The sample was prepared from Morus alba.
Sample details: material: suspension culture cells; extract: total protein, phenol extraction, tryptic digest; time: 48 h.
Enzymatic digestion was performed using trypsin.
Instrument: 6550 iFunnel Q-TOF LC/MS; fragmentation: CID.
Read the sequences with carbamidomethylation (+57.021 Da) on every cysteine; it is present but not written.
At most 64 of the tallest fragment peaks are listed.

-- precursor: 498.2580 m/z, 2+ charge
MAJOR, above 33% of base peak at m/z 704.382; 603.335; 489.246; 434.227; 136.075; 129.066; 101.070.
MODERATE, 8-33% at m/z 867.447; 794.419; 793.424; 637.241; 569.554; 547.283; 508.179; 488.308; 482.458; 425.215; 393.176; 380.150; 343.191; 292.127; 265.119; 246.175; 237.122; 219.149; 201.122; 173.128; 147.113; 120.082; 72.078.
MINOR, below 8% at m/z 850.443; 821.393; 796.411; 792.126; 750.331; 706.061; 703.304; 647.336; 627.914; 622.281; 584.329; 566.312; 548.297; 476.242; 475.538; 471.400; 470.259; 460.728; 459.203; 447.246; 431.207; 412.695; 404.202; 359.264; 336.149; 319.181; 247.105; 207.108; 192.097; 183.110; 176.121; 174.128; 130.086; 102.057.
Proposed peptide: GAYTDELVK
Conf.: almost certain
Elemental formula: C44H70N10O16; Error: +4.3 ppm; Bond coverage: 7 of 8; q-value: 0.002
Peaks accounted for:
  136.075 imm Y
  101.070 a2
  704.382 y6
  489.246 prec-H2O²⁺
  434.227 y7²⁺
  129.066 b2
  603.335 y5
  867.447 y7
  292.127 b3
  147.113 y1
  265.119 internal YT
  393.176 b4
  637.241 b6
  425.215 y7-H2O²⁺
  237.122 internal YT-CO
  488.308 y4
  247.105 internal YT-H2O
  130.086 y1-NH3
  359.264 y3
  750.331 b7